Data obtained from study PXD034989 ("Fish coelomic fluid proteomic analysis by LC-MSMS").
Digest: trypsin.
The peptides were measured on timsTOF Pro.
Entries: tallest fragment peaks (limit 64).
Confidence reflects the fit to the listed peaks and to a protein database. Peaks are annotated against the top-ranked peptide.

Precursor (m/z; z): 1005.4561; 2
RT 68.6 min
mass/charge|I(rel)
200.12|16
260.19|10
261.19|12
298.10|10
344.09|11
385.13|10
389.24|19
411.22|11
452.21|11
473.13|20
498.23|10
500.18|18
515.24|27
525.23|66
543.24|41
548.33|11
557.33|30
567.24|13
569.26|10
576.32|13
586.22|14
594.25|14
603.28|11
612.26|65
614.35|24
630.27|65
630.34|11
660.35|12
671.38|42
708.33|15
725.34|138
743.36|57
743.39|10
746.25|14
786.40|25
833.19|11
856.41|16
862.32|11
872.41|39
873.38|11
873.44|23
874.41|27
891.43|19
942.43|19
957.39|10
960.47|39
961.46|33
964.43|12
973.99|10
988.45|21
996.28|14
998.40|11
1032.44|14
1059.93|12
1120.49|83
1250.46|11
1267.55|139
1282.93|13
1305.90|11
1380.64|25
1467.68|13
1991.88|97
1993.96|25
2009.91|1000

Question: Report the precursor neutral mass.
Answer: 2008.898 Da, found by subtracting 1.00728 from the m/z and multiplying the difference by 2.

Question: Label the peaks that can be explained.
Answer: y2 +LK 260.19; y3 +E 389.24; y5 +PA 557.33; y6 +G 614.35; y7 +G 671.38; y8 +D 786.40; y9 +S 873.44; y10 +S 960.47; y11 +C[+57.0215] 1120.49; y12 +F 1267.55; y13 +I 1380.64; y14 +S 1467.68; b5 543.24; b6 +S 630.27; b7 +I 743.36; y9-NH3 856.41; y10-H2O 942.43; b3-H2O 298.10; b5-H2O 525.23; b6-H2O 612.26; b7-H2O 725.34; b8-H2O 872.41; b8-NH3 873.38; b9-H2O 1032.44; a5 515.24; prec 2009.91; PAEL internal 411.22

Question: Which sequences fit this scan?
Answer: EGENLSIFC[+57.0215]SSDGGPAELK
Estimated confidence: 0.99

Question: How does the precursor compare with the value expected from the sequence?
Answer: The error is -3.6 ppm, given a calculated m/z of 1005.4597.